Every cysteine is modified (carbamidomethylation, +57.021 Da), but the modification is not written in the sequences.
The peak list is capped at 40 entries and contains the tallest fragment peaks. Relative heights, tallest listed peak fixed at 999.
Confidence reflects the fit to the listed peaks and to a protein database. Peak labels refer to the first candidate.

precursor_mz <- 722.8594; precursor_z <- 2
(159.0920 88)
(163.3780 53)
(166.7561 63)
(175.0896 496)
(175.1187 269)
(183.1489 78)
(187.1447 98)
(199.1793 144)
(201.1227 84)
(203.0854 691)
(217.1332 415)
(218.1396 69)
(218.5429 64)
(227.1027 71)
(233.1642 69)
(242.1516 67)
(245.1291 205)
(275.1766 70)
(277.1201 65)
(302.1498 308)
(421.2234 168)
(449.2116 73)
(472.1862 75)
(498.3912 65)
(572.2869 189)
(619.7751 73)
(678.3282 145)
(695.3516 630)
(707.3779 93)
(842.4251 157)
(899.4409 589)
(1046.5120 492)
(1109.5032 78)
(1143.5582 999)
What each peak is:
  175.0896 a2
  175.1187 y1
  203.0854 b2
  217.1332 internal-PF-CO
  227.1027 internal-PE
  245.1291 internal-PF
  277.1201 internal-EF
  302.1498 b3
  572.2869 y9++
  678.3282 y5-NH3
  695.3516 y5
  842.4251 y6
  899.4409 y7
  1046.5120 y8
  1143.5582 y9
Best hit: AMVPFGFPEFFR
Estimated confidence: very strong
Formula: C72H97N15O15S | Calculated monoisotopic mass: 1443.7009 Da | Precursor mass error: +2.3 ppm | Explained intensity: 78% | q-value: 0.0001 | From protein: Signal-induced proliferation-associated 1-like protein 2 (SIPA1L2, Q9P2F8) | Position in protein: 224-235

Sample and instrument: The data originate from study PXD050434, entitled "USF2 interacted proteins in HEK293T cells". The sample derives from Homo sapiens. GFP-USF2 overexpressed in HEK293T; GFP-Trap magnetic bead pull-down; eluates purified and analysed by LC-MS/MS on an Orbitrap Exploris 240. Peptides were generated by digestion with trypsin. Fragmentation by HCD; spectra measured on Orbitrap Exploris 240.